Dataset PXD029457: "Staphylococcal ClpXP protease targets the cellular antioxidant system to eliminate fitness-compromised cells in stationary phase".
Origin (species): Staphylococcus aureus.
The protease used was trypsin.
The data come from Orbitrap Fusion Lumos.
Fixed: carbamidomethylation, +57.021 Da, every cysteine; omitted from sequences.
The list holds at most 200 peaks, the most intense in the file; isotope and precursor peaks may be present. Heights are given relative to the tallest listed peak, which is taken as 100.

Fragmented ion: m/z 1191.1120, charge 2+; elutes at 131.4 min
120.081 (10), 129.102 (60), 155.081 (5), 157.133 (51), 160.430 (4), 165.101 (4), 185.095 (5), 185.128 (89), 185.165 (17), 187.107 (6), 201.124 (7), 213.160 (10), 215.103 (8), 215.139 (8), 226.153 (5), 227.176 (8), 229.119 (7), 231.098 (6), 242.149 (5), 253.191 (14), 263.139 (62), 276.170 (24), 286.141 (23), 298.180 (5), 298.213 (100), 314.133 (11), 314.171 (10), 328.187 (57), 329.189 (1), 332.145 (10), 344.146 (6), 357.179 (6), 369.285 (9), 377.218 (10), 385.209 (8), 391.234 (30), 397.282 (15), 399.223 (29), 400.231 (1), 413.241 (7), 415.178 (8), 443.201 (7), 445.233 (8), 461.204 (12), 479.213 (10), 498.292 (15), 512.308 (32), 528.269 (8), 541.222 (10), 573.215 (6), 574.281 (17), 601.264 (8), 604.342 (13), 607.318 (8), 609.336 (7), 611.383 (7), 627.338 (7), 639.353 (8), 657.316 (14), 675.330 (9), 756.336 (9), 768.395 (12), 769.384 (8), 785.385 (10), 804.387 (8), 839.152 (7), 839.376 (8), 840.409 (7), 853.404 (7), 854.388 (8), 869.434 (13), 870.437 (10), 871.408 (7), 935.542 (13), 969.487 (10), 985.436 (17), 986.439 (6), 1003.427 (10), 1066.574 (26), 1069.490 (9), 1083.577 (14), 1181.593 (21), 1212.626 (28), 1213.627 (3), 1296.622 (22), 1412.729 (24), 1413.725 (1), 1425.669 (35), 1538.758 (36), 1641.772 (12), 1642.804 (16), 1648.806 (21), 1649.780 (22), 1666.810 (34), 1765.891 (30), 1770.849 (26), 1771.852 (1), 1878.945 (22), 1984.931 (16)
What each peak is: y2 (263.139) | y3 (391.234) | y5 (639.353) | y6 (768.395) | y7 (869.434) | y9 (1083.577) | y10 (1212.626) | y12 (1412.729) | y14 (1641.772) | y15 (1770.849) | y17 (1984.931) | b2 (185.128) | b3 (298.213) | b4 (397.282) | b5 (512.308) | b6 (611.383) | b9 (969.487) | a2 (157.133) | a4 (369.285) | int. TET-18 (314.133) | int. VDV (314.171) | int. LVD (328.187) | int. TET (332.145) | int. DVE (344.146) | int. TFK (377.218) | int. ETLT (445.233) | int. TETF (479.213) | immonium F (120.081) | int. LVD iso1 (329.189) | y7 iso1 (870.437) | y10 iso1 (1213.627) | y12 iso1 (1413.725) | y15 iso1 (1771.852)
ID: AILVDVENDSIETLTETFKPF (confidence 0.99)
Theoretical neutral mass: 2380.2050 Da
Precursor error: +1.9 ppm
Matched intensity: 46%
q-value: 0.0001
Observed mass: 2380.209 Da
Cleavage: one end was not made by the enzyme
Order not fixed by the main ion series: A1-I2, N8-D9, S10-I11, T13-L14, T17-F18, P20-F21